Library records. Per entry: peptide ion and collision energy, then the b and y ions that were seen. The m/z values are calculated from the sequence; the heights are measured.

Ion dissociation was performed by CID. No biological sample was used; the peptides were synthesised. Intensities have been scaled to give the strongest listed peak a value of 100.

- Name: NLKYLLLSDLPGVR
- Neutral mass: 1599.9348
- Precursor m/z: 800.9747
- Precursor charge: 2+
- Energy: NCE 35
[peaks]
228.134 <1%>(b2) 274.187 <1%>(y2) 331.209 <2%>(y3)
356.229 <6%>(b3) 372.206 <1%>(y7++) 428.262 <64%>(y4)
473.292 <1%>(b8++) 485.290 <1%>(y9++) 519.293 <29%>(b4)
541.346 <83%>(y5) 587.348 <2%>(b10++) 623.364 <1%>(y11++)
632.377 <32%>(b5) 635.874 <1%>(b11++) 656.373 <36%>(y6)
664.385 <1%>(b12++) 687.411 <72%>(y12++) 743.405 <100%>(y7)
745.461 <52%>(b6) 856.489 <82%>(y8) 858.545 <56%>(b7)
945.577 <17%>(b8) 969.573 <66%>(y9) 1060.604 <43%>(b9)
1082.657 <62%>(y10) 1173.688 <52%>(b10) 1245.720 <79%>(y11)
1270.741 <3%>(b11) 1327.762 <1%>(b12) 1373.815 <5%>(y12)
1426.830 <11%>(b13)

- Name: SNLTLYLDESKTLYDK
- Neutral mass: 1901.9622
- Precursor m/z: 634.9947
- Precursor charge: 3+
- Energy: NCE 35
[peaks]
202.082 <7%>(b2) 213.105 <1%>(y3++) 262.140 <1%>(y2)
315.166 <6%>(b3) 320.171 <1%>(y5++) 384.219 <1%>(y6++)
416.214 <4%>(b4) 425.203 <2%>(y3) 427.735 <6%>(y7++)
492.256 <3%>(y8++) 529.298 <5%>(b5) 538.287 <1%>(y4)
549.769 <11%>(y9++) 606.311 <11%>(y10++) 639.335 <1%>(y5)
683.348 <1%>(b12++) 687.843 <43%>(y11++) 692.361 <2%>(b6)
744.385 <66%>(y12++) 767.430 <1%>(y6) 794.909 <100%>(y13++)
805.445 <2%>(b7) 821.422 <5%>(b14++) 851.451 <79%>(y14++)
854.462 <3%>(y7) 908.472 <2%>(y15++) 920.472 <1%>(b8)
983.504 <1%>(y8) 1049.515 <2%>(b9) 1098.531 <1%>(y9)
1136.547 <1%>(b10) 1211.615 <1%>(y10)

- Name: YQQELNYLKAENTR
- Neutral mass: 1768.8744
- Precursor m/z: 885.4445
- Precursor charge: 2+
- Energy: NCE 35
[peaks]
276.167 <3%>(y2) 292.129 <10%>(b2) 390.210 <20%>(y3)
416.238 <1%>(y7++) 420.188 <7%>(b3) 497.769 <1%>(y8++)
519.252 <29%>(y4) 549.230 <11%>(b4) 554.791 <2%>(y9++)
590.289 <100%>(y5) 611.333 <6%>(y10++) 626.322 <1%>(b10++)
662.314 <7%>(b5) 675.854 <7%>(y11++) 690.843 <1%>(b11++)
718.384 <85%>(y6) 739.884 <47%>(y12++) 776.357 <6%>(b6)
798.389 <1%>(b13++) 803.913 <9%>(y13++) 831.468 <70%>(y7)
939.421 <13%>(b7) 994.532 <61%>(y8) 1052.505 <13%>(b8)
1108.575 <96%>(y9) 1180.600 <4%>(b9) 1221.659 <59%>(y10)
1251.637 <14%>(b10) 1350.701 <33%>(y11) 1380.679 <13%>(b11)
1478.760 <29%>(y12) 1494.722 <3%>(b12) 1595.770 <2%>(b13)
1606.818 <1%>(y13)

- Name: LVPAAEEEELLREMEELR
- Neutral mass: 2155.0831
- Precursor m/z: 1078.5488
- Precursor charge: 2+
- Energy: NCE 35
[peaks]
381.250 <1%>(b4) 417.246 <22%>(y3) 452.287 <5%>(b5)
546.288 <6%>(y4) 581.329 <4%>(b6) 594.824 <7%>(y9++)
659.345 <20%>(y10++) 677.329 <28%>(y5) 710.372 <4%>(b7)
723.867 <27%>(y11++) 740.388 <4%>(b13++) 788.388 <44%>(y12++)
806.371 <24%>(y6) 839.415 <7%>(b8) 870.430 <9%>(b15++)
888.428 <7%>(y14++) 962.472 <10%>(y7) 968.457 <9%>(b9)
972.473 <100%>(y16++) 991.493 <11%>(b17++) 1081.541 <1%>(b10)
1188.641 <19%>(y9) 1194.625 <8%>(b11) 1317.683 <9%>(y10)
1350.726 <17%>(b12) 1446.726 <6%>(y11) 1479.769 <21%>(b13)
1575.768 <1%>(y12) 1610.809 <5%>(b14) 1704.811 <1%>(y13)
1739.852 <27%>(b15) 1775.848 <1%>(y14) 1846.885 <1%>(y15)
1868.895 <55%>(b16) 1943.938 <1%>(y16) 1981.979 <18%>(b17)